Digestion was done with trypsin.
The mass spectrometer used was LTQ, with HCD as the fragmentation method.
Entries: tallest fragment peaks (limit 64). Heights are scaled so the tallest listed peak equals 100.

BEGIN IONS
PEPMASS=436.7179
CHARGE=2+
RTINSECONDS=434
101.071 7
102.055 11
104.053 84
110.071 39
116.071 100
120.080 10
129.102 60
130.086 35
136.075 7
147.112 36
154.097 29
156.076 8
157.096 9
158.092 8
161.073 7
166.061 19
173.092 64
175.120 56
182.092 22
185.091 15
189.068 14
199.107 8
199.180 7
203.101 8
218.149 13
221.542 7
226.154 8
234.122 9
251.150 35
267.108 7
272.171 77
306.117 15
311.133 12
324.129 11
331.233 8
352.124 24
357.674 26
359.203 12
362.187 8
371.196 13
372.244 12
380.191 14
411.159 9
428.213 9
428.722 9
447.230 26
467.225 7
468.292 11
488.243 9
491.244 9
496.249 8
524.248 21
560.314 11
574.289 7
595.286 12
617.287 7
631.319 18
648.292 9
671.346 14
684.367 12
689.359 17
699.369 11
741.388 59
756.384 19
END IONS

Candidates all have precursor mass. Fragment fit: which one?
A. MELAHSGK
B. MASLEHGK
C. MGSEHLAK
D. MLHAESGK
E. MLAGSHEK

(C)

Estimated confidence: 0.99
Peak identities: 147.11 y1, 218.15 y2, 331.23 y3, 468.29 y4, 684.37 y6, 741.39 y7, 371.20 y7²⁺, 189.07 b2, 129.10 y1-H2O, 130.09 y1-NH3, 161.07 a2, 380.19 internal-EHL, 411.16 internal-GSEH, 467.23 internal-SEHL, 102.06 immonium E, 104.05 immonium M, 110.07 immonium H